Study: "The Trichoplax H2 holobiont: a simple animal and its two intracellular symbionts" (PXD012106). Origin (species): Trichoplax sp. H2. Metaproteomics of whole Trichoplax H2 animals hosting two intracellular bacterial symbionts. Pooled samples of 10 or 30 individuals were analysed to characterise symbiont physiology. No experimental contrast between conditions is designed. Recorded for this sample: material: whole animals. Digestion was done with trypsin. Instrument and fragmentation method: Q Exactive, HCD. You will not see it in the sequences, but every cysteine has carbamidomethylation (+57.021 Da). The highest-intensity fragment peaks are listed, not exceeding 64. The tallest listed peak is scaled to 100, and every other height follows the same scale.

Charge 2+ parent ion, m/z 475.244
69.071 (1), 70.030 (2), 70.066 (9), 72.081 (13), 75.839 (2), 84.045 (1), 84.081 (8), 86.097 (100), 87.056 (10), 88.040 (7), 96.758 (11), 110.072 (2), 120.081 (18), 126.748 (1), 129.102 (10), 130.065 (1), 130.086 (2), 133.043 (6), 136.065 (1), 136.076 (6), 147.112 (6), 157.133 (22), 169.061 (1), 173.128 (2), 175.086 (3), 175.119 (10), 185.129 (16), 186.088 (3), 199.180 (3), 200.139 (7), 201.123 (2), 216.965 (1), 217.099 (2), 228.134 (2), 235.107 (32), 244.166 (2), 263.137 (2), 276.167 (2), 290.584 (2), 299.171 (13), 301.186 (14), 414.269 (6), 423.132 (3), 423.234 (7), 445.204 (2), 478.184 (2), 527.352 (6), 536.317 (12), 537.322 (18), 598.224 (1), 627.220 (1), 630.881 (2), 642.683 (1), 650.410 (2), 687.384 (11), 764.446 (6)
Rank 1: DFCLIGPK
Conf.: 0.99
Other contenders: none in contention
Modified residues: only the fixed ones; Elemental formula: C43H68N10O12S; Theoretical neutral mass: 948.4739 Da; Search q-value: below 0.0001; From protein: von Willebrand factor A domain-containing protein 8 (TRIADDRAFT_52086, B3RLQ7); Neutral mass: 948.473 Da; Residues whose order the peaks leave open: D1-F2
Marked peaks: immonium P 70.066, immonium K-NH3 84.081, immonium L/I 86.097, a1 88.040, immonium F 120.081, y1-H2O 129.102, y1-NH3 130.086, immonium C(cam) 133.043, y1 147.112, a2 235.107, y2 244.166, y3 301.186, y4 414.269, b3 423.132, y5 527.352, y6 687.384